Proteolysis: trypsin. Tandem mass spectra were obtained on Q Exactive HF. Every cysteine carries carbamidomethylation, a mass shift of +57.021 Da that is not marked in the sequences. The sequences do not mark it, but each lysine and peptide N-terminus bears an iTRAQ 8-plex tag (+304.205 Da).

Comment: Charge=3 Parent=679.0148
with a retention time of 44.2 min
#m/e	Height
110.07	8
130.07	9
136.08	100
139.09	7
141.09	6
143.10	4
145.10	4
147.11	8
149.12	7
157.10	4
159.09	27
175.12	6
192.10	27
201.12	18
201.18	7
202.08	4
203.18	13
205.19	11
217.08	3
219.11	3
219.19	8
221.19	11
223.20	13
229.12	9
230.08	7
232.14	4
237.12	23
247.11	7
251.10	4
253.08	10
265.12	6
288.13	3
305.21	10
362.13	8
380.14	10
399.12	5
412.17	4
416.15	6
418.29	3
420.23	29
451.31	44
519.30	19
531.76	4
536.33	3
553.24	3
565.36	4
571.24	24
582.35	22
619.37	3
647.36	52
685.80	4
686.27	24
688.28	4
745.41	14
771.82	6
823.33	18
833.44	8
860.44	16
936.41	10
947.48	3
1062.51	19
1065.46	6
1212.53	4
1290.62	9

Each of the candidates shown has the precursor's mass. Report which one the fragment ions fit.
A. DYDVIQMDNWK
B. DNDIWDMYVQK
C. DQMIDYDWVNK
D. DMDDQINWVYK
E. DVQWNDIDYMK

Option: E; peptide: DVQWNDIDYMK. How many b and y ions does each candidate match? 2 for A, 2 for B, 3 for C, 2 for D and 11 for E.

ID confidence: 0.99
Peak identities:
Y immonium 136.08
W immonium 159.09
DI-CO internal 201.12
DI internal 229.12
cleaved tag 305.21
WND internal 416.15
b1 420.23
y1 451.31
b2 519.30
y2 582.35
a3 619.37
b3 647.36
y3 745.41
b4 833.44
y4 860.44
b5 947.48
b6 1062.51
b8 1290.62